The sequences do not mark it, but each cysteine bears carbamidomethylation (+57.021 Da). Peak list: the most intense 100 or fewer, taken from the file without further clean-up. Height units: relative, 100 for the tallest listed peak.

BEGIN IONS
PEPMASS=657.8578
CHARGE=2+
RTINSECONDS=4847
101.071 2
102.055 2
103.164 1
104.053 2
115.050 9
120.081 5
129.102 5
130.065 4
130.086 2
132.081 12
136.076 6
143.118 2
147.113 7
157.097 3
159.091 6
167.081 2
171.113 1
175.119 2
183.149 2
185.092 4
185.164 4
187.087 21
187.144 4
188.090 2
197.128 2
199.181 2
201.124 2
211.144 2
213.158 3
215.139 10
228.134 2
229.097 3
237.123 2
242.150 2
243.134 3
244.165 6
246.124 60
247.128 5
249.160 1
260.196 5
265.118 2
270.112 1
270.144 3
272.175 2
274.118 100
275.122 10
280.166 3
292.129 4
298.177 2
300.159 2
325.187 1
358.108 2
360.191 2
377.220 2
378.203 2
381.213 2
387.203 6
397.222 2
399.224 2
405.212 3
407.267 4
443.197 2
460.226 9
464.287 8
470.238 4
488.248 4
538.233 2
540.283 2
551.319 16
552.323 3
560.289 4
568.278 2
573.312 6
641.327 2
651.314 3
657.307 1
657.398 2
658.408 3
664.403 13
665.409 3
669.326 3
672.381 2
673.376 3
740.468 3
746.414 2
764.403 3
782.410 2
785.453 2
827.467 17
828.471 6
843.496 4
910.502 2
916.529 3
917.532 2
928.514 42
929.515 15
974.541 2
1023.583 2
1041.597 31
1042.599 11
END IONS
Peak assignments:
147.113: y1
260.196: y2
407.267: y3
464.287: y4
551.319: y5
664.403: y6
827.467: y7
928.514: y8
1041.597: y9
274.118: b2
387.203: b3
488.248: b4
651.314: b5
764.403: b6
129.102: y1-H2O
130.086: y1-NH3
910.502: y8-H2O
1023.583: y9-H2O
470.238: b4-H2O
246.124: a2
187.144: IT-CO internal
197.128: IT-H2O internal
201.124: IS internal
215.139: IT internal
237.123: TY-CO internal
265.118: TY internal
292.129: SGF internal
360.191: ITY-H2O internal
378.203: ITY internal
405.212: ISGF internal
120.081: imm. F
136.076: imm. Y
159.091: imm. W
247.128: a2 iso1
275.122: b2 iso1
552.323: y5 iso1
665.409: y6 iso1
828.471: y7 iso1
929.515: y8 iso1
1042.599: y9 iso1
Leading candidate: SWITYISGFLK [high, 99%]
Chemical formula: C65H95N13O16
Calculated mass: 1313.7020 Da
Precursor error: -0.7 ppm
Explained intensity: 70%
Cleavages seen: 9 of 10
Source protein: Amine oxidase (PSYICH_LOCUS12640, A0A9P0GFJ3)

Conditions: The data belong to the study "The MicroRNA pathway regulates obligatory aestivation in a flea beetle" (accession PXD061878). The specimen is from Psylliodes chrysocephalus. Sample details: material: whole body, adult females (pool of 4). Digested with trypsin. Acquisition: HCD on Q Exactive.